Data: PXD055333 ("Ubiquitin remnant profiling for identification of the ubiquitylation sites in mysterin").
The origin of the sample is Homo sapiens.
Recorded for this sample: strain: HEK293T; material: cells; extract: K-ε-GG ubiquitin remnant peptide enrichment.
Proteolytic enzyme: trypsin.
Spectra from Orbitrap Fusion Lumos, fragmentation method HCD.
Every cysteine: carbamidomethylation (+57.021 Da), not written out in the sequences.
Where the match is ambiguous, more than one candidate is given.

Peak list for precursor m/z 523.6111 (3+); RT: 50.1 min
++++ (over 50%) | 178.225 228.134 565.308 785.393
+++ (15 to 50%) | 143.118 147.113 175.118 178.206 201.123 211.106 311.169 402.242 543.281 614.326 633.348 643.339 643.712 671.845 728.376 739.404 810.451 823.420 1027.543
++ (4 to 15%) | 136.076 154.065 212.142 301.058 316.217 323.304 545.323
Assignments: 175.12 [y1] | 402.24 [y3] | 565.31 [y4] | 728.38 [y5] | 785.39 [y6] | 1027.54 [y7] | 228.13 [b2] | 211.11 [b2-NH3] | 201.12 [int(VT)] | 136.08 [imm. Y]
Best match: VQVTNK[GG]GYYNLR
Posterior probability: 0.99
Calculated mass: 1567.8107 Da
Precursor mass error: +0.5 ppm
Intensity explained: 49%
Bond coverage: 7 of 11
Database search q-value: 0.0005
From protein: Diacylglycerol kinase epsilon (DGKE, P52429)
Protein positions: 352-363
Organism: Homo sapiens
Measured neutral mass: 1567.811 Da